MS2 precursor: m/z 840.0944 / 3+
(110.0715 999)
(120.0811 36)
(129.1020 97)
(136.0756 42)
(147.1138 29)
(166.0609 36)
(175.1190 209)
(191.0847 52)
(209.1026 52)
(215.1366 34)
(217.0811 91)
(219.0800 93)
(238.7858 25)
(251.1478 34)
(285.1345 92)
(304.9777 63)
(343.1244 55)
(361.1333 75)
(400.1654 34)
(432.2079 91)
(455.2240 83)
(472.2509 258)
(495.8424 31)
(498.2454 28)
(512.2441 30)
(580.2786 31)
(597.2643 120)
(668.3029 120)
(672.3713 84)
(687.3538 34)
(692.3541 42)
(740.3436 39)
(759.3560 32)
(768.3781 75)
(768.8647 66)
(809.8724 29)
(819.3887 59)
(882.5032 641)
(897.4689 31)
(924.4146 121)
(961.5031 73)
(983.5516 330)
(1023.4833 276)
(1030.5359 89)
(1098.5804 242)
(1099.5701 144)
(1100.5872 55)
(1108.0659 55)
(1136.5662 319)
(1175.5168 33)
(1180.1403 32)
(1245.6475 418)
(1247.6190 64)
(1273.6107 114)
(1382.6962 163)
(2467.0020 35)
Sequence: TDSGVHAAGQVIHFDTPLSIPAER, probability 99%
Mods: none
Chemical formula: C110H172N32O36
Theoretical neutral mass: 2517.2612 Da
Precursor error: +0.1 ppm
Share of listed intensity explained: 81%
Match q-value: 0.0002
Protein: tRNA pseudouridine synthase A (truA, P70973)
Residues: 52-75
Taxon: Bacillus subtilis
Measured neutral mass: 2517.261 Da
Order not fixed by the main ion series: T1-D2, S3-G4, V5-H6, A8-Q10, P17-L18, S19-I20, P21-A22
Fragment annotation:
* 110.07 = immonium H
* 882.50 = y8
* 1245.65 = y11
* 983.55 = y9
* 1136.57 = b12
* 1023.48 = b11
* 472.25 = y4
* 1098.58 = y10
* 175.12 = y1
* 1382.70 = y12
* 1099.57 = y21-NH3++
* 924.41 = b10
* 668.30 = b7
* 597.26 = b6
* 1273.61 = b13
* 285.13 = int. HF
* 217.08 = b2
* 672.37 = y6
* 455.22 = y4-NH3
* 768.38 = b15++
* 361.13 = b4
* 961.50 = y18++
* 1108.07 = b22++
* 343.12 = b4-H2O
* 209.10 = int. HA
* 120.08 = immonium F
* 251.15 = int. IH
* 759.36 = b15-H2O++
* 512.24 = b11++
* 809.87 = b16-H2O++

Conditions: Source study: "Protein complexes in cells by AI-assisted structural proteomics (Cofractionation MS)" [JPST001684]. In terms of species, the sample is from Bacillus subtilis subsp. subtilis str. 168. Sample conditions: strain: 168. The protease used was trypsin. Acquired on Q Exactive.